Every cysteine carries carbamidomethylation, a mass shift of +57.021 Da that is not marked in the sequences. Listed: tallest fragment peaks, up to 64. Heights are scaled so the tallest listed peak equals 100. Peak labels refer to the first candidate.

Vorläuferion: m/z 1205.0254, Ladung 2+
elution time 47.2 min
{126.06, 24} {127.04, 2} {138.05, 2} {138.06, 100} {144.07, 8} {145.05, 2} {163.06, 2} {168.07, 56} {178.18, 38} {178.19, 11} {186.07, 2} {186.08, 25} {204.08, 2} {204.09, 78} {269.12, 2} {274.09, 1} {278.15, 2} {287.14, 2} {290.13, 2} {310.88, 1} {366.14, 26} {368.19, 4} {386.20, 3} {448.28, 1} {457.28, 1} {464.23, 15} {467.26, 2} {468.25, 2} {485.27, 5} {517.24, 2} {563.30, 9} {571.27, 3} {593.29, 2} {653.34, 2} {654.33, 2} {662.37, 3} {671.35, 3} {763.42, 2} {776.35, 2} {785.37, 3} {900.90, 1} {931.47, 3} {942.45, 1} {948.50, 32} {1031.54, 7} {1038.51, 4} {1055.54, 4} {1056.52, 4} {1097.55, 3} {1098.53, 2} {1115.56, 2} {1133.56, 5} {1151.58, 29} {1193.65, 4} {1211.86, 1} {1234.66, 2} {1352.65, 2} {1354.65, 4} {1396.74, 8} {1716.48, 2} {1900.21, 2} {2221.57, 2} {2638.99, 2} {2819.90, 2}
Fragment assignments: {"278.15": "y2 +MK", "464.23": "y3 +W", "563.30": "y4 +V", "662.37": "y5 +V", "763.42": "y6 +T", "287.14": "b3 +NAT", "386.20": "b4 +V", "485.27": "b5 +V", "671.35": "b6 +W", "269.12": "b3-H2O", "368.19": "b4-H2O", "467.26": "b5-H2O", "468.25": "b5-NH3", "653.34": "b6-H2O", "654.33": "b6-NH3", "785.37": "b7-NH3", "457.28": "a5", "138.06": "oxonium HexNAc fragment", "144.07": "oxonium HexNAc fragment", "168.07": "oxonium HexNAc-2H2O", "186.08": "oxonium HexNAc-H2O", "204.09": "oxonium HexNAc", "366.14": "oxonium HexHexNAc", "948.50": "Y0", "1151.58": "Y1", "1354.65": "Y2"}
Likeliest peptide: NATVVWMK plus an N-glycan near 1461 Da; its composition is open [0.90]
Observed mass: 2408.036 Da

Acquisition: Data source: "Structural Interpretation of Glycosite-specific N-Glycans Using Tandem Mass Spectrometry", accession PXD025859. Sample details: organism: Mus musculus; material: brain; treatment: fucosidase. Digestion enzyme: trypsin. Precursors were fragmented using HCD; instrument: Orbitrap Fusion Lumos.